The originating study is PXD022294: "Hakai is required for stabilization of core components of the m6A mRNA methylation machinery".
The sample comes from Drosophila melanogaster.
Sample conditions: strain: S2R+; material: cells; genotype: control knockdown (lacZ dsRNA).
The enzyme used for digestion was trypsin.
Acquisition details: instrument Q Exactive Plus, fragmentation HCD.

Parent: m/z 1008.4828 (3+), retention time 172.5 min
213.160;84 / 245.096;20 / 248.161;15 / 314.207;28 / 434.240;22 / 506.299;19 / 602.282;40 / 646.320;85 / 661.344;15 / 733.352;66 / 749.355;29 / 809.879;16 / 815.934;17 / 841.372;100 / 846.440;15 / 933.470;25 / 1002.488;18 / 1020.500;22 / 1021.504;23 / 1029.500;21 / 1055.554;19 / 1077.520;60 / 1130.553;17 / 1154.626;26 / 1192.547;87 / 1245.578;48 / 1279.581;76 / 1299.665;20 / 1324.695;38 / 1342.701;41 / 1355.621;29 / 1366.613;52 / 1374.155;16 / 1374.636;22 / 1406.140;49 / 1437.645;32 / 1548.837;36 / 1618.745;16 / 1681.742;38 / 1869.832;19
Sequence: VLTGYGVDLHVSTPM(ox)ASSN(deam)GSSLSPDWTK 95%
PTMs: oxidation on M15 and deamidation on N19 | Error: +1.2 ppm | Intensity explained: 79% | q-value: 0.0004 | Residues the ladder does not order: V1-L2, G4-Y5, G6-H10, S12-T13, P14-M15, P25-D26, T28-K29
Peak annotations:
y_16++ 841.37
y_11+ 1192.55
y_5+ 646.32
b_2+ 213.16
y_12+ 1279.58
y_6+ 733.35
y_10+ 1077.52
y_13+ 1366.61
y_27++ 1406.14
y_24++ 1245.58
b_13+ 1342.70
b_13-H2O+ 1324.70
y_16+ 1681.74
y_14+ 1437.65
y_26++ 1355.62
b_3+ 314.21
b_11+ 1154.63
y_8+ 933.47
y_9+ iso1 1021.50
y_9+ 1020.50
y_3+ 434.24
int. PM(ox) 245.10
b_10+ 1055.55
y_18+ 1869.83
y_7+ 846.44
y_2+ 248.16